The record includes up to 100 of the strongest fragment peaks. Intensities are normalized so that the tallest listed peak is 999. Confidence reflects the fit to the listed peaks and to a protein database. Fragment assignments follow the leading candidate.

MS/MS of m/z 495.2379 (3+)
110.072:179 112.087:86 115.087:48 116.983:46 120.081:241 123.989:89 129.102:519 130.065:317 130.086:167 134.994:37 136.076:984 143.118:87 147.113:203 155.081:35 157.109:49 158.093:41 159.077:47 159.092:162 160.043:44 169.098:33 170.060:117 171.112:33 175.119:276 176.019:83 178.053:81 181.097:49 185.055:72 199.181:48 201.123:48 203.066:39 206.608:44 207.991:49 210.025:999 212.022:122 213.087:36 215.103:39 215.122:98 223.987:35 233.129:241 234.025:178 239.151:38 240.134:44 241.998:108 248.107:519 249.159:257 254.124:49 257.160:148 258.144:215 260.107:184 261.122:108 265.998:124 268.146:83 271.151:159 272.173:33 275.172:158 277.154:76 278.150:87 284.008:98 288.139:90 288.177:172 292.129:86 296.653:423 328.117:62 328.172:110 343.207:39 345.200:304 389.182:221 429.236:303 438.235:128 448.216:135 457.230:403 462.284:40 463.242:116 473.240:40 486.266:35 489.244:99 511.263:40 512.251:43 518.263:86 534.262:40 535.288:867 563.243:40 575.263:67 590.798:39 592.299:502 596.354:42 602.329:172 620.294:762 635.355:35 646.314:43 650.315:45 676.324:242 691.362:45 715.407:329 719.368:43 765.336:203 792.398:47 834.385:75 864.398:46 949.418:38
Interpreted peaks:
m/z 147.113: y(1)+
m/z 275.172: y(2)+
m/z 438.235: y(3)+
m/z 535.288: y(4)+
m/z 268.146: y(4)++
m/z 650.315: y(5)+
m/z 765.336: y(6)+
m/z 864.398: y(7)+
m/z 271.151: b(2)+
m/z 457.230: b(3)+
m/z 620.294: b(4)+
m/z 719.368: b(5)+
m/z 834.385: b(6)+
m/z 949.418: b(7)+
m/z 129.102: y(1)-H2O+
m/z 130.086: y(1)-NH3+
m/z 257.160: y(2)-H2O+
m/z 258.144: y(2)-NH3+
m/z 518.263: y(4)-NH3+
m/z 254.124: b(2)-NH3+
m/z 429.236: a(3)+
m/z 592.299: a(4)+
m/z 691.362: a(5)+
m/z 389.182: PYQ internal
m/z 112.087: immonium R-NH3
m/z 136.076: immonium Y
m/z 159.092: immonium W
Proposed sequence: RNWYVDDPYQK
Reliability: 99%
Alternatives: none in contention
PTMs: none
Formula: C68H94N18O20
Share of listed intensity explained: 44%
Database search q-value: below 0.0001
Protein's organism: Homo sapiens
Neutral mass: 1482.692 Da
Residues whose order the peaks leave open: R1-N2

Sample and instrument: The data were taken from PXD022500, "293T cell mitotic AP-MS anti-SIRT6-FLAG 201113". Organism(s): Homo sapiens. Digestion: trypsin. MS instrument: Q Exactive HF | fragmentation: HCD.